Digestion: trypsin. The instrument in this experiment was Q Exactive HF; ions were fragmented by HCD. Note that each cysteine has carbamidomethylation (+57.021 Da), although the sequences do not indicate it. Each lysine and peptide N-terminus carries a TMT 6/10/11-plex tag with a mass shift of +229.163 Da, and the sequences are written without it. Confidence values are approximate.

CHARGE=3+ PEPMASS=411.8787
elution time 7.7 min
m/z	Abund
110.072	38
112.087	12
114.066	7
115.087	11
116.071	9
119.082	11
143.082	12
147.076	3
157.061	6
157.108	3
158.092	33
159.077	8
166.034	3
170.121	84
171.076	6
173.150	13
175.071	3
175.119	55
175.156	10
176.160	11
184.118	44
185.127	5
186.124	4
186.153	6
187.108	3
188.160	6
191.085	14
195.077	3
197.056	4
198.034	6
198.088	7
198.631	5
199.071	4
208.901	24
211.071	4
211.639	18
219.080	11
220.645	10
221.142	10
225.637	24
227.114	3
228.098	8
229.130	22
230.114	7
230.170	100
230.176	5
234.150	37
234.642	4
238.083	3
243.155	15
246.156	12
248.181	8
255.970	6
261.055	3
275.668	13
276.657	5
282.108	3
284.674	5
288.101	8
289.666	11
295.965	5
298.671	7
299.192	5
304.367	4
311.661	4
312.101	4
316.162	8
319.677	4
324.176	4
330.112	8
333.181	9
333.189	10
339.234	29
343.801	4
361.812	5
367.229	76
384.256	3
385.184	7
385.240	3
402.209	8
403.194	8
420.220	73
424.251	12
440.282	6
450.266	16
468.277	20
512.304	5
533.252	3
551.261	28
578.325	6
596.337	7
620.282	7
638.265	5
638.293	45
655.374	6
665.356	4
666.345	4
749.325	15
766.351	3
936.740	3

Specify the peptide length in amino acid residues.
9 residues long.

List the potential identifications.
HTQSMSSAR
Match confidence: secure

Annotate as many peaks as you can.
ion	m/z
intact tag	230.170
b1	367.229
y4	420.220
y1	175.119
y6	638.293
b1++	184.118
immonium H	110.072
y1-NH3	158.092
a1	339.234
y5	551.261
b2-H2O++	225.637
y2-NH3	229.130
b2	468.277
b2-H2O	450.266
y7-NH3	749.325
int(SM-CO)	191.085
immonium R-NH3	112.087
y2	246.156
b3-H2O++	289.666
int(SM)	219.080
y3	333.189
b4-H2O++	333.181
y3-NH3	316.162
y4-NH3	403.194
int(SA)	159.077
y4-H2O	402.209
b3	596.337
b3++	298.671
int(TQ)	230.114
y6-H2O	620.282
int(SS-H2O)	157.061
b3-H2O	578.325
a2	440.282
b2++	234.642
b4-H2O	665.356
b4-NH3	666.345
int(SS-CO)	147.076
int(SS)	175.071
y7	766.351
y1-H2O	157.108
y5-H2O	533.252

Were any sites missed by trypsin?
No site was missed.

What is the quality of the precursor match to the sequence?
The computed m/z is 411.8784; the error is therefore +0.7 ppm.

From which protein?
SWI/SNF-related matrix-associated actin-dependent regulator of chromatin subfamily E member 1-related (HMG20B, Q9P0W2), residues 223 to 231.